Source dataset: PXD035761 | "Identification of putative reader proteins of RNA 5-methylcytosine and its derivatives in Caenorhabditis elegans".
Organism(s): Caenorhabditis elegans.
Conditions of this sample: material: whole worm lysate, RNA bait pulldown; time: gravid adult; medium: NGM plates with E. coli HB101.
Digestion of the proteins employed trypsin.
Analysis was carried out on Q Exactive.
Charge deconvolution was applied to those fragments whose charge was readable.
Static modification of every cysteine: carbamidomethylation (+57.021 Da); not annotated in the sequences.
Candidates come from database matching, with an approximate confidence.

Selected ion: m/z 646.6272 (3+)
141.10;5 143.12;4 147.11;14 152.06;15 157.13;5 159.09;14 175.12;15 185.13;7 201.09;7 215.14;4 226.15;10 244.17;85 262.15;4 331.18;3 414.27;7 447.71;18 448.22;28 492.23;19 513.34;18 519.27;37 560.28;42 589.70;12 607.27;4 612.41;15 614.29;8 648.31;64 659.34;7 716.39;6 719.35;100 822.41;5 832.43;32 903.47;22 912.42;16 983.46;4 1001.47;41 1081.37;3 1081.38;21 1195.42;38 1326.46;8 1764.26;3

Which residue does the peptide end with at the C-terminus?
Residue: lysine (K).

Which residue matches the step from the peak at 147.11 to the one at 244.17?
For a gap of 97.06, the match is proline (P), with residue mass 97.05.

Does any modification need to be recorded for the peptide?
No, nothing to report.

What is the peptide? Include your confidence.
{"PAWHDEDDDNMVVAVPK": 0.99}

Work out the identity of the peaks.
141.10 -> a2, 147.11 -> y1, 159.09 -> imm(W), 226.15 -> y2-H2O, 244.17 -> y2, 414.27 -> y4, 492.23 -> b4, 513.34 -> y5, 589.70 -> b10-NH3^2, 612.41 -> y6, 1081.38 -> b9, 1195.42 -> b10, 1326.46 -> b11

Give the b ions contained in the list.
b4, b9, b10 and b11.

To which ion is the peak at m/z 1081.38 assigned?
The peak at m/z 1081.38 belongs to b9, i.e. the first 9 residues (PAWHDEDDD), charge 1+.

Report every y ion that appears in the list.
y1, y2, y4, y5 and y6.

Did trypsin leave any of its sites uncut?
No.